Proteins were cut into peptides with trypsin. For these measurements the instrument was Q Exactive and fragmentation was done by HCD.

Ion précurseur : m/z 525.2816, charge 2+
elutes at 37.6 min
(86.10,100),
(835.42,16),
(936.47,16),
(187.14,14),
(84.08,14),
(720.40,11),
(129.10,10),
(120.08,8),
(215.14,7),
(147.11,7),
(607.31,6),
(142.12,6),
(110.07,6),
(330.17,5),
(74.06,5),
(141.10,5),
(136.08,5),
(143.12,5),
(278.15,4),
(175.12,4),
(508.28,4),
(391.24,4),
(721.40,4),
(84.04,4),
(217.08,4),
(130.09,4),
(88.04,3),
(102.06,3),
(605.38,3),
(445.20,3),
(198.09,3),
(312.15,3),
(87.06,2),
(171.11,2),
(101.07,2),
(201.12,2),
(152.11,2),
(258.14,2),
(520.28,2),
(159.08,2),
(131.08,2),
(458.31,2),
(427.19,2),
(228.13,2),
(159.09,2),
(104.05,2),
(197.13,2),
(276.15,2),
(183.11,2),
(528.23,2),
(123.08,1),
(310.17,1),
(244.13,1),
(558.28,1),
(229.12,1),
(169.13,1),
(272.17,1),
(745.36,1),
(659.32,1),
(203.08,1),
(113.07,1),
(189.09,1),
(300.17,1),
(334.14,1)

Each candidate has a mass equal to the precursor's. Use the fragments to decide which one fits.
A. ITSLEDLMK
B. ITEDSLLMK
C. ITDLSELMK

C = ITDLSELMK.

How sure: confident, 99%
Ions assigned: 86.10 -> L/I immonium | 835.42 -> y7 | 936.47 -> y8 | 187.14 -> a2 | 84.08 -> K-NH3 immonium | 720.40 -> y6 | 129.10 -> y1-H2O | 215.14 -> b2 | 147.11 -> y1 | 607.31 -> y5 | 330.17 -> b3 | 74.06 -> T immonium | 278.15 -> y2 | 391.24 -> y3 | 84.04 -> E-H2O immonium | 217.08 -> internal TD | 130.09 -> y1-NH3 | 88.04 -> D immonium | 102.06 -> E immonium | 445.20 -> internal DLSE | 312.15 -> b3-H2O | 201.12 -> internal LS | 520.28 -> y4 | 104.05 -> M immonium | 197.13 -> b2-H2O | 183.11 -> internal LS-H2O | 229.12 -> internal DL | 659.32 -> b6 | 189.09 -> internal TD-CO